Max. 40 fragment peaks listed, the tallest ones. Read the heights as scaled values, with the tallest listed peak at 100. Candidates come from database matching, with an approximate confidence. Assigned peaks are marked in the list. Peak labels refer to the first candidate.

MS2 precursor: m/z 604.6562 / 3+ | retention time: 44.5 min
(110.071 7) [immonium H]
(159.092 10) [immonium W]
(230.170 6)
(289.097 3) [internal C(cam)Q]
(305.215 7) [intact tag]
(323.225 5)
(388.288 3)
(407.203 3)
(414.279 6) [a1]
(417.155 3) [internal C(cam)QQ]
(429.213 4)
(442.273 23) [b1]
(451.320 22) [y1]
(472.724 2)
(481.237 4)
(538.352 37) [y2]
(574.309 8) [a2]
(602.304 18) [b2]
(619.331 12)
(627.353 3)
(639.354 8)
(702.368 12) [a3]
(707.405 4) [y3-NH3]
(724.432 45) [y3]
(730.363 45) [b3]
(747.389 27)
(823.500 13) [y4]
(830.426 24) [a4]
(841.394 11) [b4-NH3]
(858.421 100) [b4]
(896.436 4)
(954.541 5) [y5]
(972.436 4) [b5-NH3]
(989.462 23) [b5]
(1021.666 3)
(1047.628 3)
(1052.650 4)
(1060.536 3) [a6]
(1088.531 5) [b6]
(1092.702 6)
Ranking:
- (tmtpro)-HC(cam)QQMVWSK(tmtpro) - near certain
Modifications: a TMTpro tag on the N-terminus, carbamidomethylation on C2 and a TMTpro tag on K9 | Share of listed intensity explained: 82% | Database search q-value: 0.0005 | Protein: Prosaposin (Psap, P10960) | Protein positions: 47-55 | Neutral mass: 1810.947 Da

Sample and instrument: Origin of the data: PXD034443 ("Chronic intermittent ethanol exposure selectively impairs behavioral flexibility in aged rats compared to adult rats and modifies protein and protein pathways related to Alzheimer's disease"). The sample was prepared from Rattus norvegicus. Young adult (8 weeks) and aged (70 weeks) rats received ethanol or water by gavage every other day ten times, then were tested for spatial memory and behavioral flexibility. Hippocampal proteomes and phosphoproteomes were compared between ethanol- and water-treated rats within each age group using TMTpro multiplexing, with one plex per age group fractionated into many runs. Recorded for this sample: material: hippocampus; time: young adult (8 weeks old at start); tmt mix: ethanol gavage and water gavage rats; fraction: 11. Protease: trypsin. The spectra were recorded on Q Exactive HF.